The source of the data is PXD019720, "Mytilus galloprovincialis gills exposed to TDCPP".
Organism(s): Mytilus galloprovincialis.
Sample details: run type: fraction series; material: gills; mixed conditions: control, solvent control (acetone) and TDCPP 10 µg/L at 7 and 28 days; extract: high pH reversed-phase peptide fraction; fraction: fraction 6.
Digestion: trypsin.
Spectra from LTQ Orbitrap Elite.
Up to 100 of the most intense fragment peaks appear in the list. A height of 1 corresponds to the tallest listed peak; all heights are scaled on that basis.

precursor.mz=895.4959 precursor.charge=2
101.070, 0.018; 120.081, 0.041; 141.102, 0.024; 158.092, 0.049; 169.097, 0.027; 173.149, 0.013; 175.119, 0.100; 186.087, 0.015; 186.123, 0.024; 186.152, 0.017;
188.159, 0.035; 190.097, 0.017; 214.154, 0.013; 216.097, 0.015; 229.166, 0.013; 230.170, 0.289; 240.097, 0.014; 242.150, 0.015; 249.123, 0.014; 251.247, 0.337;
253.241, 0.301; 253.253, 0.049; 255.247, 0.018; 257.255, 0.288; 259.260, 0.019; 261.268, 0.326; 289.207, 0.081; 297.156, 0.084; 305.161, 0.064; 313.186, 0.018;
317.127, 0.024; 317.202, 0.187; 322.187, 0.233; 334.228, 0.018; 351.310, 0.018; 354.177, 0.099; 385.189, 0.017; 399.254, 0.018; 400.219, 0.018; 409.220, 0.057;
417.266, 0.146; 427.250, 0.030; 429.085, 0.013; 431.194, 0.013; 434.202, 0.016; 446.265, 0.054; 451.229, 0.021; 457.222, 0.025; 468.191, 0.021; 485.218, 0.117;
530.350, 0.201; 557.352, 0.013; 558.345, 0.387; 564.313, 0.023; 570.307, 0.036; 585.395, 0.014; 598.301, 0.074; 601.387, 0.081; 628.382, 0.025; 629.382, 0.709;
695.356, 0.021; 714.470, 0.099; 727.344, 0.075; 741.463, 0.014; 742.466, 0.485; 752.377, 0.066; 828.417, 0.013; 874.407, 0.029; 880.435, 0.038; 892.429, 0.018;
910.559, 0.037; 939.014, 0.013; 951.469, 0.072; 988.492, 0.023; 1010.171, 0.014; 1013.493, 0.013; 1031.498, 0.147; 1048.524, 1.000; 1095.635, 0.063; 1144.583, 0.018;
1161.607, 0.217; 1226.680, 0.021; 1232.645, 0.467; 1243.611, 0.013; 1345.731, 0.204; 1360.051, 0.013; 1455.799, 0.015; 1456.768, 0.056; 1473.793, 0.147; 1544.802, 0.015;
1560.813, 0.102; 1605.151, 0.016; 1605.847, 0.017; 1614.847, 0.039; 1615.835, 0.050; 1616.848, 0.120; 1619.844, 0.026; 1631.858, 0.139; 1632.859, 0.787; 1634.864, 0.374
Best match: [TMT6plex]-SQIAIPAQGMIEFR (prob. 0.99)
Modified residues: a TMT 6/10/11-plex tag on the N-terminus | Precursor mass error: +0.7 ppm | Bond coverage: 13 of 13 | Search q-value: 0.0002 | Source protein: Uncharacterized protein (MGAL_10B058180, A0A8B6GBU1) | Observed mass: 1788.977 Da | Residues whose order the peaks leave open: none
Annotation: 175.119: y1 | 322.187: y2 | 451.229: y3 | 564.313: y4 | 695.356: y5 | 752.377: y6 | 880.435: y7 | 951.469: y8 | 1048.524: y9 | 1161.607: y10 | 1232.645: y11 | 1345.731: y12 | 1473.793: y13 | 317.202: b1 | 558.345: b3 | 629.382: b4 | 742.466: b5 | 910.559: b7 | 1095.635: b9 | 1226.680: b10 | 158.092: y1-NH3 | 305.161: y2-NH3 | 434.202: y3-NH3 | 1031.498: y9-NH3 | 1144.583: y10-NH3 | 1456.768: y13-NH3 | 427.250: b2-H2O | 289.207: a1 | 417.266: a2 | 530.350: a3 | 601.387: a4 | 714.470: a5 | 141.102: internal-PA-CO | 169.097: internal-PA | 186.087: internal-QG | 214.154: internal-QI-CO | 242.150: internal-QI | 297.156: internal-PAQ | 313.186: internal-QIA | 317.127: internal-QGM | 354.177: internal-PAQG | 431.194: internal-GMIE | 485.218: internal-PAQGM | 598.301: internal-PAQGMI | 101.070: imm(Q) | 120.081: imm(F) | 230.170: whole tag